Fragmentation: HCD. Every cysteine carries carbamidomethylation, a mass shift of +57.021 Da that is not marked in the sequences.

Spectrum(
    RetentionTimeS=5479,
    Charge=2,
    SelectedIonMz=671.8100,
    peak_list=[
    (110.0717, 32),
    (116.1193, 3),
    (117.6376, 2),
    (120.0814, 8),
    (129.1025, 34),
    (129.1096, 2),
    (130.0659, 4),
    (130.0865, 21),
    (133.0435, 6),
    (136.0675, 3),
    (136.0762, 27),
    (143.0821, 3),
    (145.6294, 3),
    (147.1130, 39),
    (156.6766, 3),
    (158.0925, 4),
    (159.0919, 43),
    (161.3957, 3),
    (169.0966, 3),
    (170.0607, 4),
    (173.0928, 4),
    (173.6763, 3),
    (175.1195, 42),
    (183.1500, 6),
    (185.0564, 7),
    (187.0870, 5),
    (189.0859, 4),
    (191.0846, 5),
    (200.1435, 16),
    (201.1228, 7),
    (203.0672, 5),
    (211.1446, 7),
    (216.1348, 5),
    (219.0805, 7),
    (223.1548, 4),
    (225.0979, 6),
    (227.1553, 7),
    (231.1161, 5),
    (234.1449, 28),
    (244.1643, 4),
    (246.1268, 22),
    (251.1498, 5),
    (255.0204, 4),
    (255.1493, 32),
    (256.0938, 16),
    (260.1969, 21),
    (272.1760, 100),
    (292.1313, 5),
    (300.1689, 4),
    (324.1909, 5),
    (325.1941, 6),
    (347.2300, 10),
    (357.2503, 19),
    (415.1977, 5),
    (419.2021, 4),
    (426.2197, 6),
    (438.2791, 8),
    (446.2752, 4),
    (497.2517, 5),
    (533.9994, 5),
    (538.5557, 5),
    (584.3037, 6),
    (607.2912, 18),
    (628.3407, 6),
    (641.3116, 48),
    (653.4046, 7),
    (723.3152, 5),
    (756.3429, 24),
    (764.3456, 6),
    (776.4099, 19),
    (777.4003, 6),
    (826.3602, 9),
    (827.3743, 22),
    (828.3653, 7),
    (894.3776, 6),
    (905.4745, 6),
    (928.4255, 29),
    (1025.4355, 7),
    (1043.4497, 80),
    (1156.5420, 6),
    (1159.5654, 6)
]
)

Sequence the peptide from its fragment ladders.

Neutral mass 1341.605 Da (precursor m/z 671.8100, 2+).

y series read C-terminus first; origin at water plus a proton (19.018):
y1 175.1195: +156.1017 = R
y3 426.2197: +251.1002 = a gap, perhaps H + N
y4 497.2517: +71.0320 = A
y6 641.3116: +144.0599 = a gap, perhaps G + S
y7 756.3429: +115.0313 = D
y8 827.3743: +71.0314 = A
y9 928.4255: +101.0512 = T
y10 1043.4497: +115.0242 = D
y11 1156.5420: +113.0923 = L/I
Spacing between the final y ion and MH+: 186.07 = W

In the b series, reading runs from the N-terminus and begins at a proton (1.007):
b2 300.1689: +299.1616 = a gap, perhaps L/I + W
b3 415.1977: +115.0288 = D

Combined: WLDTAD<144.0599>A<251.1002>R. These steps give only the mass of each gap. Read L as L or I.

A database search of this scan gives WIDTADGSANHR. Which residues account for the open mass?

144.0599 = GS (calculated 144.053)
251.1002 = NH (calculated 251.102)
Calculated mass 1341.606 Da; observed 1341.605 Da.

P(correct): 99%
Assigned peaks:
175.1195,y1
426.2197,y3
497.2517,y4
641.3116,y6
756.3429,y7
827.3743,y8
928.4255,y9
1043.4497,y10
1156.5420,y11
300.1689,b2
415.1977,b3
158.0925,y1-NH3
1025.4355,y10-H2O
828.3653,b8-H2O
272.1760,a2
173.0928,internal TA
110.0717,immonium H
159.0919,immonium W